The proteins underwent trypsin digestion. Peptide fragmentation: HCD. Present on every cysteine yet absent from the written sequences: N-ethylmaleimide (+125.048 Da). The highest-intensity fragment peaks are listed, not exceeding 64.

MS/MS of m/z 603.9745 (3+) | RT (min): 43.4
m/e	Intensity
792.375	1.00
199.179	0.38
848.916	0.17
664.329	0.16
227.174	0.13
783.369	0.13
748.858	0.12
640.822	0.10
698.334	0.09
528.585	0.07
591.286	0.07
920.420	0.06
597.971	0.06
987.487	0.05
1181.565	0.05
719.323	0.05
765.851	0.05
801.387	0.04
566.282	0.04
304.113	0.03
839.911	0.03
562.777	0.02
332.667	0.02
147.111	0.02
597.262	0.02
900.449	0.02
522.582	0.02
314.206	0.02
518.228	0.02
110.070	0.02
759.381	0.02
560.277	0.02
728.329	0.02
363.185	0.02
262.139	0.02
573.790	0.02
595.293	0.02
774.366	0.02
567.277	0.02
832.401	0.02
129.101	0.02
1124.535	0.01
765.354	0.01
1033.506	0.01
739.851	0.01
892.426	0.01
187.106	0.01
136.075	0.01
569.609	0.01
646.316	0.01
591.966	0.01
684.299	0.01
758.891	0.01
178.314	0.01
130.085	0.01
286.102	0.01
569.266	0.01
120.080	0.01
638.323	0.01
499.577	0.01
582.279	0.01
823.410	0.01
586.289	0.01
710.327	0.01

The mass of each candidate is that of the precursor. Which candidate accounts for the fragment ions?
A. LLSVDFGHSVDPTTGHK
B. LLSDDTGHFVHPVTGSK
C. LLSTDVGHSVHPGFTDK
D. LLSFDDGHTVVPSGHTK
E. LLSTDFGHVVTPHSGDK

Answer C: LLSTDVGHSVHPGFTDK. The number of matched b and y ions is 7 for A, 7 for B, 22 for C, 7 for D and 11 for E.

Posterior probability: 0.99
Assignments: {"110.070": "Imm-H", "120.080": "Imm-F", "129.101": "y1-H2O", "130.085": "y1-NH3", "147.111": "y1", "187.106": "internal-SV", "199.179": "a2", "227.174": "b2", "262.139": "y2", "286.102": "internal-STD-H2O", "304.113": "internal-STD", "314.206": "b3", "332.667": "y6(2+)", "363.185": "y3", "499.577": "y14(3+)", "528.585": "y15(3+)", "562.777": "y10(2+)", "566.282": "y16(3+)", "567.277": "y5", "573.790": "b11(2+)", "582.279": "y11-H2O(2+)", "591.286": "y11(2+)", "597.971": "parent-H2O(3+)", "640.822": "y12(2+)", "646.316": "y6-H2O", "664.329": "y6", "698.334": "y13(2+)", "739.851": "y14-H2O(2+)", "748.858": "y14(2+)", "783.369": "y7-H2O", "792.375": "y15(2+)", "801.387": "y7", "823.410": "b16-H2O(2+)", "832.401": "b16(2+)", "839.911": "y16-H2O(2+)", "848.916": "y16(2+)", "900.449": "y8", "987.487": "y9", "1124.535": "y10", "1181.565": "y11"}